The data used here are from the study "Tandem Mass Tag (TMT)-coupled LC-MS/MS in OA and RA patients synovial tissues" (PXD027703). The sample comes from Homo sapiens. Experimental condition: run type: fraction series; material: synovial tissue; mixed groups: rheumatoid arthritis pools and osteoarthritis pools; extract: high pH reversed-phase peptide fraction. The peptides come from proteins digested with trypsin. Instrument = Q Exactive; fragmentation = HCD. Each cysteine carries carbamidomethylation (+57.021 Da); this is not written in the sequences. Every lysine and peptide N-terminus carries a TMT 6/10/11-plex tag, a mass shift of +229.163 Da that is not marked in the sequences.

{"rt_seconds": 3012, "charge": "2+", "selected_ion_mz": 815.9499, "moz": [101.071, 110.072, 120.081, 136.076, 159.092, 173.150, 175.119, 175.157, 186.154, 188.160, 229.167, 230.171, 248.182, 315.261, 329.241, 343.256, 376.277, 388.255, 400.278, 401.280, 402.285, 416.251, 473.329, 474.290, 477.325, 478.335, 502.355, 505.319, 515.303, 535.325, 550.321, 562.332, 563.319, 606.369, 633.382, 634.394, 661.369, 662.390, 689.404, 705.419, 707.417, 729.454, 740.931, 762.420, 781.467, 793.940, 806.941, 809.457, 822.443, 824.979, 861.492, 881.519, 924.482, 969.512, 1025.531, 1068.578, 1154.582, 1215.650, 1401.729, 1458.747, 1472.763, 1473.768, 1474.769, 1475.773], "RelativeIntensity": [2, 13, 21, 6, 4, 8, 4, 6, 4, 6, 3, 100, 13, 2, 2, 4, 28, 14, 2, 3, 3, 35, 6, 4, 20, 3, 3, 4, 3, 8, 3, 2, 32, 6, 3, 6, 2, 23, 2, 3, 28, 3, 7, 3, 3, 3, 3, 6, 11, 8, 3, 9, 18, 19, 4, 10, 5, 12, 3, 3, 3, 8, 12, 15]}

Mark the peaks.
376.277 [y1 +K]; 477.325 [y2 +T]; 606.369 [y3 +E]; 707.417 [y4 +T]; 822.443 [y5 +D]; 969.512 [y6 +F]; 1068.578 [y7 +V]; 1215.650 [y8 +F]; 416.251 [b1 +W]; 563.319 [b2 +F]; 662.390 [b3 +V]; 809.457 [b4 +F]; 924.482 [b5 +D]; 1025.531 [b6 +T]; 1154.582 [b7 +E]; 689.404 [y4-H2O]; 388.255 [a1]; 535.325 [a2]; 634.394 [a3]; 781.467 [a4]; 806.941 [precursor-H2O++]; 120.081 [imm(F)]; 159.092 [imm(W)]; 230.171 [tag ion]

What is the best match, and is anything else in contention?
WFVFDTETK
How sure: 0.99

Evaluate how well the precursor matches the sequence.
By calculation the m/z is 815.9477, which means an error of +2.7 ppm.

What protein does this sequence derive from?
Echinoderm microtubule-associated protein-like 1 (EML1, O00423), residues 608 to 616.

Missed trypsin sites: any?
Count: 0.

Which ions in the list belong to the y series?
y1, y2, y3, y4, y5, y6, y7 and y8.